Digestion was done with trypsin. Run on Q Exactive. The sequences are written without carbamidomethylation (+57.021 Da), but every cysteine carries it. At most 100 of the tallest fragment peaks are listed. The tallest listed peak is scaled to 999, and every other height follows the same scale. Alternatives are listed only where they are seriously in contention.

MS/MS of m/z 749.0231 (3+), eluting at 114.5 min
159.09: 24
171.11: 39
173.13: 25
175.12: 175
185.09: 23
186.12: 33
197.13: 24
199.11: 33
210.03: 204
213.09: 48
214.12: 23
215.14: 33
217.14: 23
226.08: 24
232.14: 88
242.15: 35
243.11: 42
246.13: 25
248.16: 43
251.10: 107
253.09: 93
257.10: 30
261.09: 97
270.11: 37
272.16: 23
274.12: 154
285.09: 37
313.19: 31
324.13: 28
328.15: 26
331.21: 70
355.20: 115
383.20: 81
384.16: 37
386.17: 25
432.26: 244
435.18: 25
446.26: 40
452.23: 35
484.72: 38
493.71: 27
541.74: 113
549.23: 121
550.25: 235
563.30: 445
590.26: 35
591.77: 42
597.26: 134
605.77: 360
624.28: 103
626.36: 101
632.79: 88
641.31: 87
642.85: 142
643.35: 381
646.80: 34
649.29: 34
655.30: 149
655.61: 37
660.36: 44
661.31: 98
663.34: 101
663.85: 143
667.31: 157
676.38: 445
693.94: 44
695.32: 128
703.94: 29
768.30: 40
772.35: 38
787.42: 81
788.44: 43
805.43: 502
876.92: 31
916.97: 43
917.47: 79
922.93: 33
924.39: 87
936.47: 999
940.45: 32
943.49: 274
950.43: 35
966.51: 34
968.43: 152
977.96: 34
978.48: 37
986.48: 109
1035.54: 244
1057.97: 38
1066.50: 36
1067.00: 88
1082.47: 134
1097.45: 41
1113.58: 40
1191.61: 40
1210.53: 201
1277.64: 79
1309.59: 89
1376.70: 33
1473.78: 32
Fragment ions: 175.12 y1, 186.12 internal VN-CO, 214.12 internal VN, 232.14 y2, 243.11 internal NQ, 246.13 a2, 261.09 internal ME, 274.12 b2, 331.21 y3, 432.26 y4, 435.18 b7 2+, 452.23 internal NHTV, 484.72 b8 2+, 541.74 b9 2+, 563.30 y5, 597.26 b10-NH3 2+, 605.77 b10 2+, 655.30 b11 2+, 676.38 y6, 768.30 b6, 787.42 y7-H2O, 805.43 y7, 936.47 y8, 950.43 b8-H2O, 968.43 b8, 977.96 y17-NH3 2+, 986.48 y17 2+, 1035.54 y9, 1057.97 y18-NH3 2+, 1066.50 y18 2+, 1067.00 y18 2+ isotope, 1082.47 b9, 1210.53 b10, 1277.64 y11, 1309.59 b11, 1376.70 y12
Best match: ICNENHTVNQVMEIMTVGR, high
Bond coverage: 15 of 18; Order not shown by the fragments: N3-H6